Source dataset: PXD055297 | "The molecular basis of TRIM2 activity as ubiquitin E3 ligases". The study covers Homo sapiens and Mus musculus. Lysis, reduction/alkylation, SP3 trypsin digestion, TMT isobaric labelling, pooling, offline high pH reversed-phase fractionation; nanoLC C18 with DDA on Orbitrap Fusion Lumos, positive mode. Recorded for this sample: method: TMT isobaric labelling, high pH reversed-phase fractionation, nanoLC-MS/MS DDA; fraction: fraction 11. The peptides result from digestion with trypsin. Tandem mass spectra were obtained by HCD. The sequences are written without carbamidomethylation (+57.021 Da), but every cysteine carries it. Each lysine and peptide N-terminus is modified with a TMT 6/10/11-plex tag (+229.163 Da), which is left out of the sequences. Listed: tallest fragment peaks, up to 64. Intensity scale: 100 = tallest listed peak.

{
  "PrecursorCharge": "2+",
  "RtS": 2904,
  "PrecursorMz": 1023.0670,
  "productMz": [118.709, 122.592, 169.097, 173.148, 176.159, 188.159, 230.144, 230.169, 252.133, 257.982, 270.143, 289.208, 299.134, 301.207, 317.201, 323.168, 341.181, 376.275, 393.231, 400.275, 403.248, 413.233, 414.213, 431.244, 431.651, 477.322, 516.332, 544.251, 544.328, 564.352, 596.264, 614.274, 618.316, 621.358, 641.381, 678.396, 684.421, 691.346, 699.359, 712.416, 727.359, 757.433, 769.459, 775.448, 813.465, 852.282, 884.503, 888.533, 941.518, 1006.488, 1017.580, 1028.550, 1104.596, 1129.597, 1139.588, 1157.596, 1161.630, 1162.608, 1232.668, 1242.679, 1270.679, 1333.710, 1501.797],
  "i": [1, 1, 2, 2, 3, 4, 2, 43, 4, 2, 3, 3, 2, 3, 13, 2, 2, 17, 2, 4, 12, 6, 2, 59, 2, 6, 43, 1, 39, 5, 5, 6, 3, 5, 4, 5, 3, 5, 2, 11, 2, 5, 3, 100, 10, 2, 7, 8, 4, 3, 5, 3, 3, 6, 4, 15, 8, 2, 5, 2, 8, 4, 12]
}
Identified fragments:
376.275 y1 +K
477.322 y2 +T
564.352 y3 +S
678.396 y5 +GG
775.448 y6 +P
888.533 y7 +I
1017.580 y8 +E
1161.630 y10 +GS
1232.668 y11 +A
1333.710 y12 +T
1501.797 y14 +PA
317.201 b1 +S
431.244 b2 +N
544.328 b3 +L
641.381 b4 +P
712.416 b5 +A
813.465 b6 +T
884.503 b7 +A
941.518 b8 +G
1028.550 b9 +S
1157.596 b10 +E
1270.679 b11 +I
757.433 y6-H2O
413.233 b2-H2O
414.213 b2-NH3
1139.588 b10-H2O
289.208 a1
403.248 a2
516.332 a3
684.421 a5
1129.597 a10
1242.679 a11
169.097 internal PA
252.133 internal PAT-H2O
270.143 internal PAT
299.134 internal PGGS
341.181 internal PATA
230.169 whole tag
Ranking:
#1 SNLPATAGSEIPGGSTK, probability 99%
Mods: only the fixed ones
From protein: Tight junction protein 2 (Tjp2, Q9Z0U1)
Position in protein: 994-1010
Observed mass: 2044.119 Da